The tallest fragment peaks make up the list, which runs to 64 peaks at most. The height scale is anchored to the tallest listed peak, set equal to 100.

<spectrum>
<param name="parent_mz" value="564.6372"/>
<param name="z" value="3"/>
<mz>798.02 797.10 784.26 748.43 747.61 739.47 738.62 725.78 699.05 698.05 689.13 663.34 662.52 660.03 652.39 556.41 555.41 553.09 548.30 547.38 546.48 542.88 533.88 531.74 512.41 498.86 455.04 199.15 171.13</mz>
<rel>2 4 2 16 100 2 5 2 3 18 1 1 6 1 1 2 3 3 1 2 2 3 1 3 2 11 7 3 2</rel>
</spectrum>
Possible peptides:
#1 VVVANADDKKYDNLK | very high, 99%
Molecular formula: C74H122N20O25; Theoretical neutral mass: 1690.8890 Da; Precursor mass error: +0.5 ppm; Matched intensity: 77%; Cleavages seen: 5 of 14; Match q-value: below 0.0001; Precursor neutral mass: 1690.890 Da; Order not fixed by the main ion series: N5-D8, K9-K15
Fragment ions: a2 (171.13), b2 (199.15), y7++ (455.04), y13+++ (498.86), y14+++ (531.74), y11++ (662.52), y12++ (698.05), y13-H2O++ (738.62), y13++ (747.61), b8 (784.26), y14++ (797.10)

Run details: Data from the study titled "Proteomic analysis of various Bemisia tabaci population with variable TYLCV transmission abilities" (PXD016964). The sample is from Bemisia tabaci. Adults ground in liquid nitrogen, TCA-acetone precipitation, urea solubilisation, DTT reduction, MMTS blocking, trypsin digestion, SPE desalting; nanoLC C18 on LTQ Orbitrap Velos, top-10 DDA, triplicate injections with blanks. Recorded for this sample: material: whole adult insects; medium: cotton seedlings. Enzymatic digestion was performed using trypsin. Source instrument: LTQ Orbitrap Velos. Fragments were measured at unit resolution, so match them within 0.5 m/z.